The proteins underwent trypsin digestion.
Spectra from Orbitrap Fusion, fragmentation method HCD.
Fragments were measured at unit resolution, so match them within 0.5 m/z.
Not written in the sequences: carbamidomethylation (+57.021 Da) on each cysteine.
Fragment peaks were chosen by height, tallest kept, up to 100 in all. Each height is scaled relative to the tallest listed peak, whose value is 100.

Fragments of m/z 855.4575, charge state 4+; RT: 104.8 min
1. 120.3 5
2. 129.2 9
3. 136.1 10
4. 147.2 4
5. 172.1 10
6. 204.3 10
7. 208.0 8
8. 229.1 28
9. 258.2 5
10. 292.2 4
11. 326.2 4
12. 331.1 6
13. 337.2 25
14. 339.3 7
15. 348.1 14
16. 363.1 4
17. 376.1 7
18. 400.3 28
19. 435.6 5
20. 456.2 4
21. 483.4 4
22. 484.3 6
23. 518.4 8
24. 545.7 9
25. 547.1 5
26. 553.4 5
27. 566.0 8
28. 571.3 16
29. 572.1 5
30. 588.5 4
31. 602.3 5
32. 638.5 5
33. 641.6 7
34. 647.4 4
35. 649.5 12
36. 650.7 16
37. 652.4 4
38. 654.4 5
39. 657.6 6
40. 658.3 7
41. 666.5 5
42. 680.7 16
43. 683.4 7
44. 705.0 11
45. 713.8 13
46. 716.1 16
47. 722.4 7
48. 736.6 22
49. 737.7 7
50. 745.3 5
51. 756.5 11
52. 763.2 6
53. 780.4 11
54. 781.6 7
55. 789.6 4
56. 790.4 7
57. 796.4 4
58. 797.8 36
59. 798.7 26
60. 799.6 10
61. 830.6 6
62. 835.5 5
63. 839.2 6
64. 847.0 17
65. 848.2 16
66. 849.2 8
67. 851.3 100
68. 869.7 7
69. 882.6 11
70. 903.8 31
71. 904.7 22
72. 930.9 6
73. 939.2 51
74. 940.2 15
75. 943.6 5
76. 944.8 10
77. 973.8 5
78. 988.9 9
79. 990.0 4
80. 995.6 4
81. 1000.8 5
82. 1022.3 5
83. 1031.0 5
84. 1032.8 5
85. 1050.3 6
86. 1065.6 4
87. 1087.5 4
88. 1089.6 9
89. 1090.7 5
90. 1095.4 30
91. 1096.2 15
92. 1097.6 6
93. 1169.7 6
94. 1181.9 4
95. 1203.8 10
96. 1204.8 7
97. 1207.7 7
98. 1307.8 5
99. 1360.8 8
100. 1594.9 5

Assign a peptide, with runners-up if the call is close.
QPQFSPLKMEEQVAVIYAGVNGYLDKLPVGK
Confidence: 0.99
Next best: none

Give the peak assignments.
- y1-H2O, 129.2
- imm. Y, 136.1
- y1, 147.2
- y2, 204.3
- b2-H2O, 208.0
- a3, 326.2
- b3-NH3, 337.2
- y4, 400.3
- b4-NH3, 484.3
- y10²⁺, 545.7
- b5-NH3, 571.3
- b5-NH3 13C, 572.1
- y6, 641.6
- b11²⁺, 658.3
- y13²⁺, 680.7
- y14²⁺, 716.1
- b12²⁺, 722.4
- y7, 756.5
- b7-H2O, 780.4
- b7-H2O 13C, 781.6
- y15²⁺, 797.8
- precursor-H2O⁴⁺, 851.3
- y8, 869.7
- y17²⁺, 903.8
- y18²⁺, 939.2
- y26³⁺, 944.8
- y19²⁺, 988.9
- y10, 1089.6
- y10 13C, 1090.7
- y22²⁺, 1181.9
- y11, 1203.8
- y11 13C, 1204.8